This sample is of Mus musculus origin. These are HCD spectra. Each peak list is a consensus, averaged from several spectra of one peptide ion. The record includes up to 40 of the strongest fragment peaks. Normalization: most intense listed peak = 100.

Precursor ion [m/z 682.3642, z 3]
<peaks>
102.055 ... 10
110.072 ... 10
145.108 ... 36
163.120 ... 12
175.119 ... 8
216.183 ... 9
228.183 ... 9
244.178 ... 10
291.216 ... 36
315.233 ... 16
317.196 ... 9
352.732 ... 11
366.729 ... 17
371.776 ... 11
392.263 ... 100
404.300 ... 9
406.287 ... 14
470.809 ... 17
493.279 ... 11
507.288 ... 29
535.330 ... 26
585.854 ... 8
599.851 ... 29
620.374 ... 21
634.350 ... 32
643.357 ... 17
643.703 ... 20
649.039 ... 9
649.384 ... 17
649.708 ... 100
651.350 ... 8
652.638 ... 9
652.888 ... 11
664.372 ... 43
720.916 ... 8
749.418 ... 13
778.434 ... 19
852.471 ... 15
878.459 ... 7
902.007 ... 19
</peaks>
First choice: [iTRAQ4plex]-VLK[iTRAQ4plex]IS[Phospho]EEEELDTK[iTRAQ4plex] 0.99
Chemical formula: C78[13C]9H150N18[15N]3O32P
Theoretical neutral mass: 2044.0706 Da
From protein: Astrocytic phosphoprotein PEA-15 (Pea15, Q62048)
Protein positions: 86-98
Species: Mus musculus
Order taken from the database: L2-K3, S5-E7
Peak labels: 649.708 p-H3PO4^3, 392.263 y2, 664.372 b9-H3PO4^2, 291.216 y1, 145.108 intact tag, 599.851 b8-H3PO4^2, 507.288 y3, 535.330 b7-H3PO4^2, 620.374 y4, 778.434 b11-H3PO4^2, 470.809 b6-H3PO4^2, 315.233 b3^2, 852.471 y12-H3PO4^2, 406.287 b5-H3PO4^2, 749.418 y5, 371.776 b4^2, 102.055 E immonium, 244.178 b1, 216.183 a1, 720.916 b10-H3PO4^2, 878.459 y6